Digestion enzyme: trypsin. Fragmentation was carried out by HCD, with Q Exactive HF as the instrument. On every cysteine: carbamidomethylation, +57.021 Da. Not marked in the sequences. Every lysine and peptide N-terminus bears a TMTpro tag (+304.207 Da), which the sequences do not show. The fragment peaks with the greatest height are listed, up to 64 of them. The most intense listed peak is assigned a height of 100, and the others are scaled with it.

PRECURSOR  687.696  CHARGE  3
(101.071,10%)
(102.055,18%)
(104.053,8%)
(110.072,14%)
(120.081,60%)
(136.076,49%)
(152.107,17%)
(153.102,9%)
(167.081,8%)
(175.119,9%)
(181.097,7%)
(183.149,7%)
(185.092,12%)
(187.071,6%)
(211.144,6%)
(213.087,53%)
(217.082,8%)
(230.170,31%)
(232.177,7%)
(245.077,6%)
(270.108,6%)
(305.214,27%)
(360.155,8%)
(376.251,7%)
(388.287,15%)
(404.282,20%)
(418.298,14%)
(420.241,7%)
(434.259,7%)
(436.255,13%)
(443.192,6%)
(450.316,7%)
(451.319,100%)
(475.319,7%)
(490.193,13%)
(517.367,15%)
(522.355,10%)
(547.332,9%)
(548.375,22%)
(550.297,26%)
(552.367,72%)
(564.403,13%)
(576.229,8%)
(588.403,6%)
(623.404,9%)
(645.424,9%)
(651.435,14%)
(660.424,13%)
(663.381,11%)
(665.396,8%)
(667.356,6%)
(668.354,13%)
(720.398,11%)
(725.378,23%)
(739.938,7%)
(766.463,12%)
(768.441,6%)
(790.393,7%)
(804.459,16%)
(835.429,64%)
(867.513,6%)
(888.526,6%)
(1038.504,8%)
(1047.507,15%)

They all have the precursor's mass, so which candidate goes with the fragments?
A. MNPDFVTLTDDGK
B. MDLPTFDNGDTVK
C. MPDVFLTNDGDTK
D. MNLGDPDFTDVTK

Answer: D

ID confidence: 99%
Explained peaks:
y1 451.319
y2 552.367
b5 835.429
imm. F 120.081
internal DP 213.087
intact tag 305.214
b2 550.297
b7 1047.507
y3 651.435
b1 436.255
y4 766.463
internal DP-CO 185.092
b4 720.398
b3 663.381
internal PDFTD 576.229
internal TD 217.082
imm. M 104.053
internal PDF 360.155
y5^2 434.259
y5 867.513
internal GDP 270.108